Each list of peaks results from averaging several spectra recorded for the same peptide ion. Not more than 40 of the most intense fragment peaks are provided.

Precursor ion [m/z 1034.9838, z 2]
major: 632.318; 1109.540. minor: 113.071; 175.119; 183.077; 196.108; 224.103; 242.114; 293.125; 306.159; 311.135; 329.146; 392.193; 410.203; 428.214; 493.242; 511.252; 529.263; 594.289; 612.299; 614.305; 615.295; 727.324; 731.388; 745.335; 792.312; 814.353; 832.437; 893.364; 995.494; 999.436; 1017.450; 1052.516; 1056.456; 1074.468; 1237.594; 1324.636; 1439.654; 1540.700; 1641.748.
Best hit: [+42.0106]-AQSVTTDSQGGYTVPTQMR
Assignment confidence: 0.99
Formula: C85H137N25O33S
Theoretical neutral mass: 2067.9531 Da
Intensity explained: 89%
Residues the ladder does not order: A1-Q2, P15-Q17
Explained peaks: y1 = 175.119 | b2-18 = 224.103 | b2 = 242.114 | y2 = 306.159 | b3-18 = 311.135 | b3 = 329.146 | b4-18 = 410.203 | b4 = 428.214 | b5-18 = 511.252 | b5 = 529.263 | b6-18 = 612.299 | y5-18 = 614.305 | y5-17 = 615.295 | y5 = 632.318 | b7-18 = 727.324 | y6 = 731.388 | b7 = 745.335 | b8-18 = 814.353 | y7 = 832.437 | y8 = 995.494 | b10-18 = 999.436 | b10 = 1017.450 | y9 = 1052.516 | b11-18 = 1056.456 | b11 = 1074.468 | y10 = 1109.540 | y11 = 1237.594 | y12 = 1324.636 | y13 = 1439.654 | y14 = 1540.700 | y15 = 1641.748

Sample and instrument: Organism(s): Escherichia coli. Peptides were fragmented with HCD.